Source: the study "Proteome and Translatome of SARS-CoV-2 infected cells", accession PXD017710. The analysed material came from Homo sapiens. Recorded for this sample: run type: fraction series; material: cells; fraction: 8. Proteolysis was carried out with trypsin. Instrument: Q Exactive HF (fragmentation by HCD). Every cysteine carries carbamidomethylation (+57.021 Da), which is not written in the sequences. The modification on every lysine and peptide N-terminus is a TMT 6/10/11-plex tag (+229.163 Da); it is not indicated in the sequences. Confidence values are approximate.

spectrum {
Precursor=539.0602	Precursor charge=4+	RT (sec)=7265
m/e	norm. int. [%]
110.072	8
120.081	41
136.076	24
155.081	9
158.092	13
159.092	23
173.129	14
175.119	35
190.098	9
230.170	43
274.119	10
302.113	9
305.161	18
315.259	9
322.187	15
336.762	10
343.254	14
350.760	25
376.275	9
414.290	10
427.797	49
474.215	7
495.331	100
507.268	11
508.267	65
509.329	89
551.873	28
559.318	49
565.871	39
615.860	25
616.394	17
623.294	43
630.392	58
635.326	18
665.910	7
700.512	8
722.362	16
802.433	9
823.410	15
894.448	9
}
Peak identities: 175.119 y1 +R | 322.187 y2 +F | 508.267 y3 +W | 623.294 y4 +D | 722.362 y5 +V | 823.410 y6 +T | 894.448 y7 +A | 343.254 b1 +L | 700.512 b2 +K | 350.760 b2^2 | 427.797 b4^2 +PG | 509.329 b5^2 +Y | 565.871 b6^2 +L | 630.392 b7^2 +E | 665.910 b8^2 +A | 158.092 y1-NH3 | 305.161 y2-NH3 | 315.259 a1 | 155.081 PG internal | 274.119 DW-CO internal | 302.113 DW internal | 120.081 imm. F | 136.076 imm. Y | 159.092 imm. W | 230.170 tag ion
Proposed peptide: LKPGYLEATVDWFR
Match probability: 99%
Mods: only the fixed ones; Monoisotopic mass: 2152.2087 Da; Matched intensity: 68%; Backbone bonds with an ion: 12 of 13; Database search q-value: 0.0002; Order not fixed by the main ion series: P3-G4